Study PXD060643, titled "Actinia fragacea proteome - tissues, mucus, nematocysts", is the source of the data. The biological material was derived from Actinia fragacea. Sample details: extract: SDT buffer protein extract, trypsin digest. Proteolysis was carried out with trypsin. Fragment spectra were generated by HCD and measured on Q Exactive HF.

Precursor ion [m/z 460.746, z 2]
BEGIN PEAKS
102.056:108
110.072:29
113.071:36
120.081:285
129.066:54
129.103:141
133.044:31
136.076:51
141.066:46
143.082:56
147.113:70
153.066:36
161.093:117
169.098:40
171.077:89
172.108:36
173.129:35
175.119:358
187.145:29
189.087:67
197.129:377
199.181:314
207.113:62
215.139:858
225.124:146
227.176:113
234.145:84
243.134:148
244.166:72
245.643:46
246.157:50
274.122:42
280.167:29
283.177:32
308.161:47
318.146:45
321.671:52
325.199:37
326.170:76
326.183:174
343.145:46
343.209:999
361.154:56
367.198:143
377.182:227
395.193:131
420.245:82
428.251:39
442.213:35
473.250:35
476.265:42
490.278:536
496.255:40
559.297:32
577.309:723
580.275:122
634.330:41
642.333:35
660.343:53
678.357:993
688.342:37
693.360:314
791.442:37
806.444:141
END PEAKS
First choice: ELTSFPAR
Match confidence: confident, 99%
PTMs: none
Calculated mass: 919.4763 Da
Bond coverage: 7 of 7
Protein match: Reticulon-like protein (LOC116292711, A0A6P8HLT4)
Protein positions: 88-95
Precursor neutral mass: 919.477 Da
Order not shown by the fragments: none
Peak identities:
y1 175.119
y2 246.157
y3 343.209
y4 490.278
y4++ 245.643
y5 577.309
y6 678.357
y7 791.442
b2 243.134
y3-H2O 325.199
y3-NH3 326.183
y4-NH3 473.250
y5-H2O 559.297
y6-H2O 660.343
b2-H2O 225.124
b3-H2O 326.170
a1 102.056
a2 215.139
TS-CO internal 161.093
PA internal 169.098
TS-H2O internal 171.077
TS internal 189.087
immonium F 120.081